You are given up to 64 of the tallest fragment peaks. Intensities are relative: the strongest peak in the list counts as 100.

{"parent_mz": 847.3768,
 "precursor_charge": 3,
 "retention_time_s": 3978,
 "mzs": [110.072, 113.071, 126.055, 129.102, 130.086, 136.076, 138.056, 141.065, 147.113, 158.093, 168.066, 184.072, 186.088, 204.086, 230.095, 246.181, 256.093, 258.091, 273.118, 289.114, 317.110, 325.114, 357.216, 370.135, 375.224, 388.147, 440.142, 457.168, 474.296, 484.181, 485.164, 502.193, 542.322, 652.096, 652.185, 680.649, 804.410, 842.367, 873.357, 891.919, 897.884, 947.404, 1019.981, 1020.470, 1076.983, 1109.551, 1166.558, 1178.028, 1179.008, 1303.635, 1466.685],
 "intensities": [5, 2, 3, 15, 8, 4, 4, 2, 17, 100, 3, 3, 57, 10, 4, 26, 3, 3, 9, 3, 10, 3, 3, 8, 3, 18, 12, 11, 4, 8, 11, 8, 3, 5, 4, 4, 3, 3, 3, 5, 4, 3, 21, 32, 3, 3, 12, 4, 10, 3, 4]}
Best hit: [Carbamidomethyl]-GASDNPC[Carbamidomethyl]SEVYHGPHANSEVEVK
Match probability: 70%
Competing matches: none close
Observed mass: 2539.109 Da
Fragment annotation:
ion	m/z
y(1) +K	147.113
y(2) +V	246.181
y(3) +E	375.224
y(4) +V	474.296
y(7) +NSE	804.410
y(10) +PHA	1109.551
y(11) +G	1166.558
y(12) +H	1303.635
y(13) +Y	1466.685
y(18)++	1019.981
y(19)++ +N	1076.983
y(21)++ +SD	1178.028
b(2) +[Carbamidomethyl]-GA	186.088
b(3) +S	273.118
b(4) +D	388.147
b(5) +N	502.193
y(1)-H2O	129.102
y(1)-NH3	130.086
y(3)-H2O	357.216
b(4)-H2O	370.135
b(5)-H2O	484.181
b(5)-NH3	485.164
a(2)	158.093
int. PC[Carbamidomethyl]-CO	230.095
int. PC[Carbamidomethyl]	258.091
int. SDN	317.110
Imm-H	110.072
Imm-Y	136.076

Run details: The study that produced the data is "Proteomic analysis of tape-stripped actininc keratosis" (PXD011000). Organism: Homo sapiens. Experimental condition: material: skin stratum corneum (tape strip); clinical group: actinic keratosis lesion. Proteins were cut into peptides with trypsin. Mass spectrometer Q Exactive, fragmentation HCD.